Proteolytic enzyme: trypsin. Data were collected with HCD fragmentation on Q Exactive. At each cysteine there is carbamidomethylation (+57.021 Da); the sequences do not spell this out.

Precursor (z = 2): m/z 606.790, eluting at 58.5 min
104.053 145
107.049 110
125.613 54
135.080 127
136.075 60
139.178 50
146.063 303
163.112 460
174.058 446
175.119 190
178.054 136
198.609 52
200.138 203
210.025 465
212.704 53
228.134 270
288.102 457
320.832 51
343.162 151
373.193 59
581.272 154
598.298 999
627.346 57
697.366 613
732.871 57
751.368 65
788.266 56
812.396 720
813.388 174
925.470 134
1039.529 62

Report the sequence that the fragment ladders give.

Taking the precursor at m/z 606.790 with its charge of 2+, we get a neutral mass of 1211.565 Da.

Start at 19.018 (water plus a proton) and follow the y series from the C-terminus:
y1 175.119: +156.101 = R
y? 598.298: +423.179 = residues left unassigned
y? 697.366: +99.068 = V
y? 812.396: +115.030 = D
y? 925.470: +113.074 = L/I
y? 1039.529: +114.059 = N
Subtract the last y ion from the whole peptide (MH+): 173.04 = M with the terminal +42.01

b-ion series, N-terminus onward, starting at 1.007 (a proton):
b1 174.058: +173.051 = M with the terminal +42.01
b2 288.102: +114.044 = N

Sequence with mass gaps: (+42.01)-MNLDV[423.179]R. L stands for leucine or isoleucine, which have the same mass.

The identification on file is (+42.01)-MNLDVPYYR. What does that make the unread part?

PYY accounts for the 423.179 gap (calc. 423.179).
Whole peptide: calculated 1211.564 Da, measured 1211.565.

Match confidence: 0.99
Peak assignments:
imm(M): 104.053
imm(Y): 136.075
a1: 146.063
b1: 174.058
y1: 175.119
int(NL-CO): 200.138
int(NL): 228.134
b2: 288.102
int(NLD): 343.162
a3: 373.193
y4-NH3: 581.272
y4: 598.298
y5: 697.366
y6: 812.396
y7: 925.470
y8: 1039.529